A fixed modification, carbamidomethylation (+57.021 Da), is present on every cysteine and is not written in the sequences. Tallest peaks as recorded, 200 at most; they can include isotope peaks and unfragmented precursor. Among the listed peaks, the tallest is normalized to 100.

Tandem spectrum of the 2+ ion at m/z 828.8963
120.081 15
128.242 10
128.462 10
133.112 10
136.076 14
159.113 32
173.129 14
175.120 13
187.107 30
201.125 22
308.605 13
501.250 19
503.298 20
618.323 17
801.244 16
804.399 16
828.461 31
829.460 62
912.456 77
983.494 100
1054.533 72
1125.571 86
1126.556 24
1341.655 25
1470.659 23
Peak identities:
175.120 → y1
503.298 → y4
618.323 → y5
912.456 → y7
983.494 → y8
1054.533 → y9
1125.571 → y10
1341.655 → y12
187.107 → b2
159.113 → a2
173.129 → int(IS-CO)
201.125 → int(IS)
120.081 → imm. F
Assignment: SVESEAAAFFDQISR
Conf.: 0.99
Other candidates: none
PTMs: none
Molecular formula: C72H109N19O26
Calculated mass: 1655.7791 Da
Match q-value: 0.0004
Neutral mass: 1655.778 Da
Order not fixed by the main ion series: S1-V2, S4-E5, Q12-S14

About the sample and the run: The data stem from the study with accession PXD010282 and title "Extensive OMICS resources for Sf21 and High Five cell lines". Species in the dataset: Spodoptera frugiperda and Trichoplusia ni. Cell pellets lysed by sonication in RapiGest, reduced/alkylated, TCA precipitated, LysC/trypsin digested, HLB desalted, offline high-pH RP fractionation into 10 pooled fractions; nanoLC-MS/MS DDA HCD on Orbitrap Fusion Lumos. Protease used: trypsin. These are deconvoluted peaks, so an ion of higher charge, the precursor included, can appear at its 1+ m/z.